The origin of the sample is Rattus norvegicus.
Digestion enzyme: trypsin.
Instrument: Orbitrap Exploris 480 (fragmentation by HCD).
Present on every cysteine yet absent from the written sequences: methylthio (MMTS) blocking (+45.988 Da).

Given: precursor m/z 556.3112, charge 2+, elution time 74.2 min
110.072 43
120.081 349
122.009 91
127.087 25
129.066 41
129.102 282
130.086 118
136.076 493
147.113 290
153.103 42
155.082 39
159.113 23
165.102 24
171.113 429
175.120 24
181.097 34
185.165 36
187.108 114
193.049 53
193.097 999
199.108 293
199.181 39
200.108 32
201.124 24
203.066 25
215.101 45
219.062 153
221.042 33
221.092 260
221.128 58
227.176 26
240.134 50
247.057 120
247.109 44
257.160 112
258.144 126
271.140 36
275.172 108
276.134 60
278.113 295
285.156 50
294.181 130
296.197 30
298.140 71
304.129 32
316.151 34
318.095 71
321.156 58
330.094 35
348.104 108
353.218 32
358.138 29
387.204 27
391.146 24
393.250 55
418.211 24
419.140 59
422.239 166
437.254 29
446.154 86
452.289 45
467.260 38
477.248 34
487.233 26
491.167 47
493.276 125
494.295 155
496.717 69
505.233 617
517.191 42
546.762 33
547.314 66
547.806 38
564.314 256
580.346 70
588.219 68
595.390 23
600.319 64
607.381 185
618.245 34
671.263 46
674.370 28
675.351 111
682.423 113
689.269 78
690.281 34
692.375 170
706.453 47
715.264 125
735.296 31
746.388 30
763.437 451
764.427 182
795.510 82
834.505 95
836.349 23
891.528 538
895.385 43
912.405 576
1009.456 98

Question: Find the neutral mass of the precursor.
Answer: In daltons, 1110.608, from (m/z − 1.00728) × 2.

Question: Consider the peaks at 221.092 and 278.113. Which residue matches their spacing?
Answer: The peaks are 57.021 apart, matching glycine (G) with residue mass 57.021.

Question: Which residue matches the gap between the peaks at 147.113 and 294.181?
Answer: The two peaks differ by 147.068; this matches phenylalanine (F), residue mass 147.068.

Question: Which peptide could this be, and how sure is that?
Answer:
1. GYGAGVITVFK [very strong]

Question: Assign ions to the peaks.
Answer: [(147.113, "y1 +K"), (294.181, "y2 +F"), (393.250, "y3 +V"), (494.295, "y4 +T"), (607.381, "y5 +I"), (706.453, "y6 +V"), (834.505, "y8 +AG"), (891.528, "y9 +G"), (221.092, "b2 +GY"), (278.113, "b3 +G"), (505.233, "b6 +AGV"), (129.102, "y1-H2O"), (130.086, "y1-NH3"), (487.233, "b6-H2O"), (600.319, "b7-H2O"), (193.097, "a2"), (477.248, "a6"), (547.314, "p-H2O^2"), (547.806, "p-NH3^2"), (129.066, "int. GA"), (201.124, "int. TV"), (285.156, "int. GAGV"), (120.081, "imm(F)"), (136.076, "imm(Y)")]